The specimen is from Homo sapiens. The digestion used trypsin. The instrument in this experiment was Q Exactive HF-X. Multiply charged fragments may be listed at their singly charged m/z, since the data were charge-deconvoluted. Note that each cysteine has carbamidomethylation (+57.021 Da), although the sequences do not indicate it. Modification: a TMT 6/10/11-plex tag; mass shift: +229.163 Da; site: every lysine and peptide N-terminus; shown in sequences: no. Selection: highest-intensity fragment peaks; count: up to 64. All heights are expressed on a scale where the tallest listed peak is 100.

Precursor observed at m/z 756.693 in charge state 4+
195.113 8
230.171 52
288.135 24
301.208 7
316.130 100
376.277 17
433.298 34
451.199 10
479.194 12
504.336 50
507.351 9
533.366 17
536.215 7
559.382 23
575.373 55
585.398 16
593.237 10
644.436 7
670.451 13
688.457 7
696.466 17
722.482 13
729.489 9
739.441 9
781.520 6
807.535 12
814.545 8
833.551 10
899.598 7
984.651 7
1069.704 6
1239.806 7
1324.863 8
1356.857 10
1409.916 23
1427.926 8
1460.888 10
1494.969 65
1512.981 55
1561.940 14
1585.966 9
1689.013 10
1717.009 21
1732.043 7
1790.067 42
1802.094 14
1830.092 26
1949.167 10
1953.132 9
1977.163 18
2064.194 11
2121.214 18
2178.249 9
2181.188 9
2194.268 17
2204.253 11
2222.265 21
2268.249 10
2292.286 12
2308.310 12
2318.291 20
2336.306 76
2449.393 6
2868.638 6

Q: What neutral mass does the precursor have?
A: 3022.743 Da, found by subtracting 1.00728 from the m/z and multiplying the difference by 4.

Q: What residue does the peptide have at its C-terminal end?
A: K, lysine.

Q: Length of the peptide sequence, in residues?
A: Length: 20 residues.

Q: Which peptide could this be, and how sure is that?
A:
1. AVNQDKKNMLFSGTNIAAGK | confident, 99%

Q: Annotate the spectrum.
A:
2336.306 → b(15)
575.373 → y(4)
230.171 → intact tag
504.336 → y(3)
433.298 → y(2)
1830.092 → b(10)
2222.265 → b(14)
1717.009 → b(9)
2318.291 → b(15)-H2O
2121.214 → b(13)
1977.163 → b(11)
376.277 → y(1)
2194.268 → a(14)
1802.094 → a(10)
2308.310 → a(15)
2064.194 → b(12)
2204.253 → b(14)-H2O
1949.167 → a(11)
1689.013 → a(9)
1585.966 → b(8)
688.457 → y(5)
301.208 → b(1)
2449.393 → b(16)

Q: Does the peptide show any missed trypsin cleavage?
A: n = 2; after K6 and K7.